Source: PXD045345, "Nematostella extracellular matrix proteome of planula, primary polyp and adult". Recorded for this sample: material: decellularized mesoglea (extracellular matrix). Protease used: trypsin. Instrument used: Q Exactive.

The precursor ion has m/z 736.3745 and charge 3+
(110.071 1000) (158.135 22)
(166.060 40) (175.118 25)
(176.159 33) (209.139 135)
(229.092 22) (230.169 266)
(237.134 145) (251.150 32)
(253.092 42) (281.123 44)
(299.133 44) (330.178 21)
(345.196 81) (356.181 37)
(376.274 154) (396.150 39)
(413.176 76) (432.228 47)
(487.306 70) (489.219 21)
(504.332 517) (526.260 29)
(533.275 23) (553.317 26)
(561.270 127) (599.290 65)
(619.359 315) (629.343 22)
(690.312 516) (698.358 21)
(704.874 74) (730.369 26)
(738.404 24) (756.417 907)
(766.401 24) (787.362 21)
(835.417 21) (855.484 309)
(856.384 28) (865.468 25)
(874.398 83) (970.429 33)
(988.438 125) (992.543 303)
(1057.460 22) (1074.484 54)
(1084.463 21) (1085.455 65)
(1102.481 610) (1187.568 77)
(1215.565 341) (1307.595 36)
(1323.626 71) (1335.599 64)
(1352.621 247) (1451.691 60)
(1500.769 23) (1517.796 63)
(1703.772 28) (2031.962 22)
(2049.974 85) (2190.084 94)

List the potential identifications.
(tmt)-DSEEPSNNIHVHDQK(tmt), 99%

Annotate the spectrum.
110.071 [imm(H)] | 209.139 [internal-HV-CO] | 229.092 [internal-NN] | 230.169 [whole tag] | 237.134 [internal-HV] | 251.150 [internal-IH] | 253.092 [internal-HD] | 281.123 [internal-PSN-H2O] | 299.133 [internal-PSN] | 345.196 [b1+] | 376.274 [y1+] | 413.176 [internal-PSNN] | 432.228 [b2+] | 487.306 [y2-NH3+] | 489.219 [internal-HVHD] | 504.332 [y2+] | 526.260 [internal-PSNNI] | 533.275 [a3+] | 553.317 [y7++] | 561.270 [b3+] | 619.359 [y3+] | 690.312 [b4+] | 730.369 [p-H2O+++] | 738.404 [y4-H2O+] | 756.417 [y4+] | 787.362 [b5+] | 855.484 [y5+] | 856.384 [b6-H2O+] | 874.398 [b6+] | 970.429 [b7-H2O+] | 988.438 [b7+] | 992.543 [y6+] | 1074.484 [a8+] | 1084.463 [b8-H2O+] | 1085.455 [b8-NH3+] | 1102.481 [b8+] | 1187.568 [a9+] | 1215.565 [b9+] | 1335.599 [b10-NH3+] | 1352.621 [b10+] | 1451.691 [b11+] | 1500.769 [y11-NH3+] | 1517.796 [y11+] | 1703.772 [b13+]

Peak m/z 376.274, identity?
At m/z 376.274 the ion is y1+, which denotes the last residue (K), charge 1+.

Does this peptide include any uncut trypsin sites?
It has none.

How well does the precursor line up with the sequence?
From the calculated m/z, 736.3746, an error of -0.2 ppm follows.

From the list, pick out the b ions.
b1, b2, b3, b4, b5, b6, b7, b8, b9, b10, b11 and b13.